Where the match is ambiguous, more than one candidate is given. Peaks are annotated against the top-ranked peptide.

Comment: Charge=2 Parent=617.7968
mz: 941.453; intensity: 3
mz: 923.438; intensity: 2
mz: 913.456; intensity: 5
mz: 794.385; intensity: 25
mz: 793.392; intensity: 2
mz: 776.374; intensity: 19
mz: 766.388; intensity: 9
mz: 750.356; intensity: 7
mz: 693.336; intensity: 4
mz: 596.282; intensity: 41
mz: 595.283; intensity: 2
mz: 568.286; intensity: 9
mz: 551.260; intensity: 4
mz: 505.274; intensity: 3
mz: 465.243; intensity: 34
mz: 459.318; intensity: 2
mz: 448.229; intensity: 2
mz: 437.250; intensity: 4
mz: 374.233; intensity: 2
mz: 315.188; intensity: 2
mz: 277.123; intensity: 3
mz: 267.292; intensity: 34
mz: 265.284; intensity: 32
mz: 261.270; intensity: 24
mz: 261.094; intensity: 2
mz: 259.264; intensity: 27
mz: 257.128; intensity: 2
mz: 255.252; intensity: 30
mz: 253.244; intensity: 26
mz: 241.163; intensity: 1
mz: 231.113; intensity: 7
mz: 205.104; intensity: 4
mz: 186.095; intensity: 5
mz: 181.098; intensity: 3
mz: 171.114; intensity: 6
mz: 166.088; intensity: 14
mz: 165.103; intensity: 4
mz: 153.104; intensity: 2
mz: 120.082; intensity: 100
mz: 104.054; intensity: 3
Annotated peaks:
* 166.088 = y1
* 465.243 = b1
* 596.282 = b2
* 693.336 = b3
* 794.385 = b4
* 941.453 = b5
* 776.374 = b4-H2O
* 923.438 = b5-H2O
* 437.250 = a1
* 568.286 = a2
* 766.388 = a4
* 913.456 = a5
* 104.054 = immonium M
* 120.082 = immonium F
Interpretation: (+304.21)-C(+57.02)MPTFQF (99%)
Calculated monoisotopic mass: 1233.5847 Da | Explained intensity: 53% | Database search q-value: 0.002 | Precursor neutral mass: 1233.579 Da | Cleavage: one end was not made by the enzyme | Residues whose order the peaks leave open: none

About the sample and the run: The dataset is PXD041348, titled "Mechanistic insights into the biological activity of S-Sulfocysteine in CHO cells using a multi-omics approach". Derived from Cricetulus griseus. Sample details: run type: fraction series; strain: CHO-K1 GS; material: cells; extract: tryptic peptides, high pH reversed-phase fraction; fraction: fraction 4. Peptides were produced with trypsin as the protease. MS instrument: timsTOF Pro.